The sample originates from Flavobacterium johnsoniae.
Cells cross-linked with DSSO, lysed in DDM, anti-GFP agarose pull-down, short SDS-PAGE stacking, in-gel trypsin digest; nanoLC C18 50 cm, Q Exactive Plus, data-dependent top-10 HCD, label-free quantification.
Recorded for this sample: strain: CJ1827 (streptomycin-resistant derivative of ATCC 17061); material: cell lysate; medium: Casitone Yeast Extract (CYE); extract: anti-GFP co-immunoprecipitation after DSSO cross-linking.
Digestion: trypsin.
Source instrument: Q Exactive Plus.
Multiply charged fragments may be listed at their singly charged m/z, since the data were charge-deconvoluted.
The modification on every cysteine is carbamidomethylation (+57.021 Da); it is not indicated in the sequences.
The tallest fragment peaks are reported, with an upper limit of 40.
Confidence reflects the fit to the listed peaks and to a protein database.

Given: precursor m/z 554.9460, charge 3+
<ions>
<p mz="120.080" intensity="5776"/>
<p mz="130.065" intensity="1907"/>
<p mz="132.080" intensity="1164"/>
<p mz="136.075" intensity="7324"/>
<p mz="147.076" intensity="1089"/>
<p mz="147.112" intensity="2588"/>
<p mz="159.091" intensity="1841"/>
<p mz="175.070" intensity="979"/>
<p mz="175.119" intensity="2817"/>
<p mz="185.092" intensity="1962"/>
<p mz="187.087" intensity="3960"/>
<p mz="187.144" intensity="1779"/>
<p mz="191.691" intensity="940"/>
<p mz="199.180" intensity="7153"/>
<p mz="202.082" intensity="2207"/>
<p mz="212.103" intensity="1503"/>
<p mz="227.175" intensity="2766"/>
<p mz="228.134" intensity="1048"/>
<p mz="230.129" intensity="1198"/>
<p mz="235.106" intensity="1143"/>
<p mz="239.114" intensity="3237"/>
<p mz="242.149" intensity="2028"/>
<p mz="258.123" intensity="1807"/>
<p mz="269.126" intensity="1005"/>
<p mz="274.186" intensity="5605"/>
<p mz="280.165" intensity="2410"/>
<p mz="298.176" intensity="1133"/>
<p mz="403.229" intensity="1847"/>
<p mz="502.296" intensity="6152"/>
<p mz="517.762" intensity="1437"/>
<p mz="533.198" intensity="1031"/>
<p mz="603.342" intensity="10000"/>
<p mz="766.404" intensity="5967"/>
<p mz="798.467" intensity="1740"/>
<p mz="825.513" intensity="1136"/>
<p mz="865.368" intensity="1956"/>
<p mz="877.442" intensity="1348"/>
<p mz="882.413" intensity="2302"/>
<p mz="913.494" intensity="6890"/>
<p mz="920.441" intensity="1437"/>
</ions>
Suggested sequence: AWSNLGPGNYTVEVR
Est. probability: 99%
Mods: none | Theoretical neutral mass: 1661.8162 Da | Precursor mass error: +0.0 ppm | Bond coverage: 8 of 14 | Source protein: SprB (sprB, A1E5U5) | Neutral mass: 1661.816 Da | Order not fixed by the main ion series: A1-W2, S3-G6, P7-N9
Assignments:
  136.075 imm(Y)
  159.091 imm(W)
  175.119 y_1
  202.082 internal-SN
  212.103 internal-GPG
  228.134 internal-NL
  230.129 a_2
  258.123 b_2
  269.126 internal-PGN
  274.186 y_2
  403.229 y_3
  502.296 y_4
  517.762 y_9²⁺
  603.342 y_5
  766.404 y_6
  920.441 y_8-NH3